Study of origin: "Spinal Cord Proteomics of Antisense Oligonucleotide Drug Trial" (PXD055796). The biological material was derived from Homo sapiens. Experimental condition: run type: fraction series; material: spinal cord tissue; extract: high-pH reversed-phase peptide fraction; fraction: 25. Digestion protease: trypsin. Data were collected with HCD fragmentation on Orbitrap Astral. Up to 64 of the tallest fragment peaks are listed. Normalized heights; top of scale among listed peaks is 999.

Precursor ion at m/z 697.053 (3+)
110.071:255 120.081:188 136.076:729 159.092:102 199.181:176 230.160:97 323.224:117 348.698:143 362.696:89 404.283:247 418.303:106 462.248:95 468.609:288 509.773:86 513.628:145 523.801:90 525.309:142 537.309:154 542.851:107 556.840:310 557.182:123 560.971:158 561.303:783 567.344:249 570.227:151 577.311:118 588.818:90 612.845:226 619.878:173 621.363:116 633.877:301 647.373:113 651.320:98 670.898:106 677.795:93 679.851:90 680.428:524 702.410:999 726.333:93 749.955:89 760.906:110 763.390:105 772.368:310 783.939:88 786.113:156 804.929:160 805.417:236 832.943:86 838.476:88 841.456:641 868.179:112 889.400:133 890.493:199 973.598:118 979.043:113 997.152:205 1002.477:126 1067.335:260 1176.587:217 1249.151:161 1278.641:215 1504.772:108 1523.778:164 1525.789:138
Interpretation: (tmtpro)-VYLLYRPGHYDILY [secure, 99%]
PTMs: a TMTpro tag on the N-terminus; Elemental formula: C96[13C]7H150N20[15N]2O24; Calculated mass: 2088.1369 Da; Bonds covered: 8 of 13; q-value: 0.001; Cleavage: one end was not made by the enzyme
Peak assignments:
404.283 → b_1
567.344 → b_2
680.428 → b_3
556.840 → b_6^2+
633.877 → b_8^2+
702.410 → b_9^2+
783.939 → b_10^2+
841.456 → b_11^2+
1278.641 → y_10-H2O
1504.772 → y_12-H2O
832.943 → b_11-NH3^2+
570.227 → int PGHYD
110.071 → imm(H)
136.076 → imm(Y)